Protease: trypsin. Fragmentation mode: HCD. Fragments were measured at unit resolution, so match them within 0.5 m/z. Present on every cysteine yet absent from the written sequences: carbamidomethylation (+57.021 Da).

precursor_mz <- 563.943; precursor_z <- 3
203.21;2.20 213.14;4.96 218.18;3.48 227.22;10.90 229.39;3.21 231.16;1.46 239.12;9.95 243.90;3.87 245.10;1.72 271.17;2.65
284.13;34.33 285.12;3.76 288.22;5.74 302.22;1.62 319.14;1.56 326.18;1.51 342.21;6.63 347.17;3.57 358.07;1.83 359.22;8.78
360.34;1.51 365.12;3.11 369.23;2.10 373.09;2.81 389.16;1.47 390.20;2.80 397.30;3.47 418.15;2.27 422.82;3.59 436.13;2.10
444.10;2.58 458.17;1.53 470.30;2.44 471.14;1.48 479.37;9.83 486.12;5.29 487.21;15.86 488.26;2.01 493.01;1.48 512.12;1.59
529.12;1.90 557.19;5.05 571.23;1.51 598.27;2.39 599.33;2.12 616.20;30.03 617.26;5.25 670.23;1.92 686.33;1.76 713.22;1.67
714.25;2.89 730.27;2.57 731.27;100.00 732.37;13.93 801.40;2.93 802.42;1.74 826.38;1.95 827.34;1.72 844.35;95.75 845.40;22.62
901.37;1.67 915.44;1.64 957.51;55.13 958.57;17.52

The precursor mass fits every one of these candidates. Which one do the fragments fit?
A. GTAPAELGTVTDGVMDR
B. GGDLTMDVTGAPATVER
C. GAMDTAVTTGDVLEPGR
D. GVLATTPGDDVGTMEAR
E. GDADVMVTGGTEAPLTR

The answer is E, GDADVMVTGGTEAPLTR.

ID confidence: 0.99
Interpreted peaks:
y8	844.35
y8 M+1	845.40
b4	359.22
y4	486.12
y5	557.19
b3	243.90
y8²⁺	422.82
b4 M+1	360.34